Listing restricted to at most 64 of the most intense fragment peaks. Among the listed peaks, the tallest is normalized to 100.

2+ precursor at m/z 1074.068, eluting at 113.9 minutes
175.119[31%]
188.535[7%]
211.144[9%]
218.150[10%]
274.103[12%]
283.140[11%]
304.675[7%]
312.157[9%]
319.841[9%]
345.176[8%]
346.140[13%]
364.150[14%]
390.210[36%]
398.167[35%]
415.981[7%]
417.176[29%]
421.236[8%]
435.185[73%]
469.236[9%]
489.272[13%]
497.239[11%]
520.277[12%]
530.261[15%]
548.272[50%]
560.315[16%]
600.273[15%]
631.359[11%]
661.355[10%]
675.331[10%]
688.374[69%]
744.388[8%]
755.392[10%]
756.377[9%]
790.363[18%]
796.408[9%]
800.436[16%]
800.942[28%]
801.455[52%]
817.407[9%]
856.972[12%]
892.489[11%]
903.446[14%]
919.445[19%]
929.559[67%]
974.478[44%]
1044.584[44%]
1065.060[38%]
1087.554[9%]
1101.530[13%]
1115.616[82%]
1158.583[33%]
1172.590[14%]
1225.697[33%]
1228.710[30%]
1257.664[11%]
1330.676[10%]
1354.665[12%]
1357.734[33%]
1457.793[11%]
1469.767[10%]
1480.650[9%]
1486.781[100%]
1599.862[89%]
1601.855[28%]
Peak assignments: y(1) +R (175.119); y(4) +GAS (390.210); y(5) +V (489.272); y(6) +A (560.315); y(7) +A (631.359); y(8) +G (688.374); y(9) +L (801.455); y(10) +K (929.559); y(11) +D (1044.584); y(12) +A (1115.616); y(13) +L (1228.710); y(14) +E (1357.734); y(15) +E (1486.781); y(16) +I (1599.862); y(16)^2+ (800.436); y(17)^2+ +I (856.972); y(18)^2+ +A (892.489); b(3) +ESF (364.150); b(4) +A (435.185); b(5) +I (548.272); b(6) +I (661.355); b(8) +EE (919.445); y(15)-NH3 (1469.767); b(3)-H2O (346.140); b(4)-H2O (417.176); b(5)-H2O (530.261); a(5) (520.277); prec-H2O^2+ (1065.060); y(16)^2+ 13C (800.942)
Best match: ESFAIIEELADKLGAAVGASR
Estimated confidence: 0.99
Mods: none | Explained intensity: 68% | Bond coverage: 16 of 20 | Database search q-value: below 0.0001 | Protein match: Electron transfer flavoprotein subunit alpha (etfA, P38974) | Location: 207-227 | Order not shown by the fragments: E1-F3, G18-S20

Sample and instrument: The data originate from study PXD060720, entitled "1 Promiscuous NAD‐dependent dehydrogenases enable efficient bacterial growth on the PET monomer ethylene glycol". The sample was obtained from Paracoccus denitrificans SD1. The sample: material: cells. Enzyme: trypsin. Fragment spectra were generated by HCD and measured on Orbitrap Exploris 480.